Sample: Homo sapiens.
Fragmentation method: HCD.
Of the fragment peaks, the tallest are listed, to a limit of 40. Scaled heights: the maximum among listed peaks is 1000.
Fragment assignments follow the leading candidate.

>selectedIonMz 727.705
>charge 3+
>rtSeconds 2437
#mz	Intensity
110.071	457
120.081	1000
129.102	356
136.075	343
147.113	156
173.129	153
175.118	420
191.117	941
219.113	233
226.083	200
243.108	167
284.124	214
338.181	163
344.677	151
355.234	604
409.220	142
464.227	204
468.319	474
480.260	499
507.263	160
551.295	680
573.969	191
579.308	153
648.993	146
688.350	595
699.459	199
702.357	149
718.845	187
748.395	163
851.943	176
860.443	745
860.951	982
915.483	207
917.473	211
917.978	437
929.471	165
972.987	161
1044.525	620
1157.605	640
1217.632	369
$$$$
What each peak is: {"H immonium": 110.071, "F immonium": 120.081, "Y immonium": 136.075, "y1": 175.118, "a2": 191.117, "b2": 219.113, "internal QN": 243.108, "y2": 338.181, "y6 2+": 344.677, "y3": 409.220, "internal PQTH": 464.227, "y4": 480.260, "y5": 551.295, "y10 2+": 579.308, "y6": 688.350, "y15-NH3 2+": 851.943, "y15 2+": 860.443, "y15 2+ iso1": 860.951, "y8": 915.483, "y16 2+": 917.473, "y16 2+ iso1": 917.978, "y17-NH3 2+": 972.987, "y9": 1044.525, "y10": 1157.605}
Top hit: AFQNPQTHVIENLHAAAYR with an M+1 precursor, probability 0.90
Modified residues: none | Share of listed intensity explained: 73% | Protein: Cytochrome b-c1 complex subunit 2, mitochondrial (UQCRC2, P22695) | Measured neutral mass: 2180.093 Da (M+1 peak)